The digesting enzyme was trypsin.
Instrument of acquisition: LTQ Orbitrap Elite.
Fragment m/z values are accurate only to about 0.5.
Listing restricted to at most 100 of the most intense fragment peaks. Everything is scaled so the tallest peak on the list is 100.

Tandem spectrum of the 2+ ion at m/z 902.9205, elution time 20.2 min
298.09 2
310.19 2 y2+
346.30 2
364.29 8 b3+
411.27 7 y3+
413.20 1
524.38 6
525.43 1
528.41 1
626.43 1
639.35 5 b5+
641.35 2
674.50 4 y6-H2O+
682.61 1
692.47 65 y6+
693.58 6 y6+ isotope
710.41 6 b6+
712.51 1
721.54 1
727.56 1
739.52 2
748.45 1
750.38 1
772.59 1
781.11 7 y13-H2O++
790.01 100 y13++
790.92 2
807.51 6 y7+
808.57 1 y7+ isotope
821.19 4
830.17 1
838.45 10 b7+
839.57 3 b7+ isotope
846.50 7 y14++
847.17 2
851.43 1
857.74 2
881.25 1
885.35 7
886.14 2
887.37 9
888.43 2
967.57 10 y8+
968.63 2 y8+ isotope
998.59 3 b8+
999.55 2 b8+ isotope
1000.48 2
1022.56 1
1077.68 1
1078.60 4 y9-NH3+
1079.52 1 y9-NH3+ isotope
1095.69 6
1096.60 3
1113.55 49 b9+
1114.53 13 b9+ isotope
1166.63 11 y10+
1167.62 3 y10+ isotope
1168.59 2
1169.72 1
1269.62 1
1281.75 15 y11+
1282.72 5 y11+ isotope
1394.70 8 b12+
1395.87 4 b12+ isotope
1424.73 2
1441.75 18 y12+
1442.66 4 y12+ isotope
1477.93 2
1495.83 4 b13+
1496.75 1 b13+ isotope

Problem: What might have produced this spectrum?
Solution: {"ILHC(+57.02)DAQC(+57.02)DPALTYK": "near certain, 99%"}